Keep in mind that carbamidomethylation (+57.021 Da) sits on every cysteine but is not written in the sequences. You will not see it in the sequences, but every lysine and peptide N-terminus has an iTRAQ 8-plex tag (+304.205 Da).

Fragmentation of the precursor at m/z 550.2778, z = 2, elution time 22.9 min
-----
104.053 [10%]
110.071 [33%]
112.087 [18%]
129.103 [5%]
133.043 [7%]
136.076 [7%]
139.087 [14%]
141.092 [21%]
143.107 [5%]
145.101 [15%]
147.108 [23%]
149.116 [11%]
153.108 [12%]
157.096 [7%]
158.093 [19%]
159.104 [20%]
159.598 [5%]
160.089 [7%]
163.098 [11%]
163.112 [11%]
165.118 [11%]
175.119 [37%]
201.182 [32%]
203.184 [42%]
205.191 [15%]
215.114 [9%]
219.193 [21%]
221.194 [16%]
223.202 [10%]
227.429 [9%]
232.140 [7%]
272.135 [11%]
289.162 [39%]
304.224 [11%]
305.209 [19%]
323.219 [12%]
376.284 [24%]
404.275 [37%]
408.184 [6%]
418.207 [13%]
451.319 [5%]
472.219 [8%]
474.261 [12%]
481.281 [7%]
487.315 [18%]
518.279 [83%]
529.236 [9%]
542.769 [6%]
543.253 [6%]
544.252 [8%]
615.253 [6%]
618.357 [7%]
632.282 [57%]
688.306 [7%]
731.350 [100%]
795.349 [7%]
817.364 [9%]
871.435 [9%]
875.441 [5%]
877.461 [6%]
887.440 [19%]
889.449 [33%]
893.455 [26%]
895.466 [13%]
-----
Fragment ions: y1 +R at 175.119, y2 +G at 232.140, y3 +G at 289.162, y4 +E at 418.207, b1 +V at 404.275, y1-NH3 at 158.093, y2-NH3 at 215.114, y3-NH3 at 272.135, y6-CH4SO at 632.282, b3-CH4SO at 618.357, a1 at 376.284, p-CH4SO 2+ at 518.279, Imm-M at 104.053, Imm-R-NH3 at 112.087
Plausible peptides:
- VM(ox)MEGGR: 0.55
- VMM(ox)EGGR: 0.40
The peaks do not settle the modification site.
Measured neutral mass: 1098.541 Da

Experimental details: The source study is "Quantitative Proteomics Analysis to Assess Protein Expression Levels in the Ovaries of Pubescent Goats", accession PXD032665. The biological material was derived from Capra hircus. Conditions of this sample: strain: Anhui white goat; material: ovary; itraq mix: prepubertal and pubertal ovaries. Digestion of the proteins employed trypsin. The mass spectrometer was Q Exactive HF.